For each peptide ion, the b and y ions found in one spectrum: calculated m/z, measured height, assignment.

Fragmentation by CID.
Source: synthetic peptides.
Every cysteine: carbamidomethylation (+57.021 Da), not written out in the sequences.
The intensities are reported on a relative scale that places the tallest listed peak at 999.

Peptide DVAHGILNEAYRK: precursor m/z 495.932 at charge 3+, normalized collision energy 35
215.10 100 b2
269.16 70 y4²⁺
286.14 30 b3
297.16 20 b6²⁺
303.21 20 y2
333.68 20 y5²⁺
353.70 20 b7²⁺
390.70 70 y6²⁺
410.72 30 b8²⁺
423.20 70 b4
447.25 60 y7²⁺
466.28 170 y3
475.24 50 b9²⁺
480.22 20 b5
532.30 300 y9²⁺
537.31 160 y4
592.29 20 b11²⁺
593.30 110 b6
600.83 400 y10²⁺
636.35 999 y11²⁺
666.36 80 y5
670.34 70 b12²⁺
706.39 100 b7
780.40 40 y6
820.43 50 b8
949.47 30 b9

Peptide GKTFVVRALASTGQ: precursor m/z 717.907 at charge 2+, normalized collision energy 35
204.10 30 y2
287.17 40 b3
305.15 90 y3
392.18 220 y4
434.24 50 b4
463.21 340 y5
501.29 10 y10²⁺
522.32 60 b10²⁺
533.31 110 b5
565.84 70 b11²⁺
574.82 30 y11²⁺
576.30 100 y6
616.36 999 b12²⁺
625.35 30 y12²⁺
632.38 150 b6
644.87 609 b13²⁺
647.34 130 y7
689.40 60 y13²⁺
788.48 210 b7
803.44 270 y8
859.51 150 b8
902.51 350 y9
972.60 889 b9
1001.57 190 y10
1043.64 759 b10
1130.67 180 b11
1148.64 190 y11
1231.72 220 b12
1249.69 230 y12
1288.74 210 b13

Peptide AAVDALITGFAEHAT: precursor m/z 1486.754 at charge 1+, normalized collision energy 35
528.24 176 y5
541.30 118 b6
654.38 176 b7
675.31 176 y6
732.33 646 y7
755.43 59 b8
812.45 235 b9
833.38 588 y8
946.46 353 y9
959.52 411 b10
1030.56 294 b11
1059.55 176 y10
1130.58 470 y11
1159.60 235 b12
1296.66 764 b13
1344.68 59 y13
1367.70 999 b14
1415.72 118 y14

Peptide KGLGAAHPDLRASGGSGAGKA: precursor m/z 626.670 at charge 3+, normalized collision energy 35
186.12 10 b2
480.77 30 b10²⁺
498.30 30 b6
516.28 999 y12²⁺
604.30 20 y8
635.36 40 b7
691.34 50 y9
726.37 40 y16²⁺
738.39 30 b16²⁺
762.37 30 y10
766.90 70 b17²⁺
790.40 40 y18²⁺
802.42 240 b18²⁺
830.93 250 b19²⁺
847.44 460 b9
875.45 170 y20²⁺